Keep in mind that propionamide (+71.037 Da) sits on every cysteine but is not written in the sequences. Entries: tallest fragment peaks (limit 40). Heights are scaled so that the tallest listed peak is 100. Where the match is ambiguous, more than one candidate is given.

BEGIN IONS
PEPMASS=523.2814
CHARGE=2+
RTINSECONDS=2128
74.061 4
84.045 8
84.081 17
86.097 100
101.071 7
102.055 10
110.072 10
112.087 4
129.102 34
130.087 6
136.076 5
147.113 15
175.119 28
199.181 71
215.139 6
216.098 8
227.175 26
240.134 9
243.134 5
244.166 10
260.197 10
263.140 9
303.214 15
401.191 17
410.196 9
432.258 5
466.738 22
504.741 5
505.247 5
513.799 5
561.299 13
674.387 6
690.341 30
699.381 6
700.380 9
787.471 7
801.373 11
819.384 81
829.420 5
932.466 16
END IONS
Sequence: LLEEEEKR [very strong, 99%]
Mass error: +3.0 ppm
Bond coverage: 7 of 7
Species: Homo sapiens
Precursor neutral mass: 1044.548 Da
Residues the ladder does not order: none
What each peak is: 84.045 [imm(E-H2O)] | 84.081 [imm(K-NH3)] | 86.097 [imm(L/I)] | 102.055 [imm(E)] | 112.087 [imm(R-NH3)] | 175.119 [y1] | 199.181 [a2] | 215.139 [int. LE-CO] | 227.175 [b2] | 243.134 [int. LE] | 303.214 [y2] | 401.191 [y6-H2O++] | 410.196 [y6++] | 432.258 [y3] | 466.738 [y7++] | 561.299 [y4] | 690.341 [y5] | 801.373 [y6-H2O] | 819.384 [y6] | 932.466 [y7]

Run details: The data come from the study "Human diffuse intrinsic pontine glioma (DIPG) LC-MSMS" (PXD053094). Species: Homo sapiens. Recorded for this sample: material: anti-Flag immunoprecipitate from whole-cell lysate; extract: Flag affinity pull-down, SDS-PAGE gel bands. Peptides were produced with trypsin as the protease. Run on Q Exactive HF, fragmented with HCD.